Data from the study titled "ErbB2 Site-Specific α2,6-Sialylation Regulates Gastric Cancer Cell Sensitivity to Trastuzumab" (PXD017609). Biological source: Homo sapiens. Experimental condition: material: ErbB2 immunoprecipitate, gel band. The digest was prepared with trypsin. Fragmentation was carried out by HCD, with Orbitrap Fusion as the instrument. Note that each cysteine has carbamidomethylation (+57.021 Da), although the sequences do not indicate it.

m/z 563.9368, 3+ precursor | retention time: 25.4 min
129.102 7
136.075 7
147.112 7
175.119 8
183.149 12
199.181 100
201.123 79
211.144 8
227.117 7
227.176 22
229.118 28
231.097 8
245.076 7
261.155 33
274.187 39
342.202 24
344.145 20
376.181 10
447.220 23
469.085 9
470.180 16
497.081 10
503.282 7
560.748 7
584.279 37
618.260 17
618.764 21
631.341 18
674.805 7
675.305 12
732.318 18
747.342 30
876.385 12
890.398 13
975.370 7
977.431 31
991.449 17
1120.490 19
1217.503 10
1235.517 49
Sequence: LLDIDE(+14.02)TEYHADGGK
How sure: 50%
Other contenders: LLDIDETE(+14.02)YHADGGK (prob. 40%)
The fragments leave the site open.
From protein: Receptor tyrosine-protein kinase erbB-2 (ERBB2, P04626)
Protein positions: 869-883
Protein's organism: Homo sapiens
Neutral mass: 1688.789 Da
Fragment annotation (top candidate): 129.102 y1-H2O, 136.075 immonium Y, 147.112 y1, 199.181 a2, 201.123 LD-CO internal, 227.176 b2, 229.118 LD internal, 231.097 TE internal, 261.155 y3, 342.202 b3, 344.145 DID internal, 376.181 y4, 447.220 y5, 560.748 y10++, 584.279 y6, 618.260 y11++, 618.764 y11++ 13C, 674.805 y12++, 732.318 y13++, 747.342 y7, 876.385 y8, 977.431 y9, 1120.490 y10, 1217.503 y11-H2O, 1235.517 y11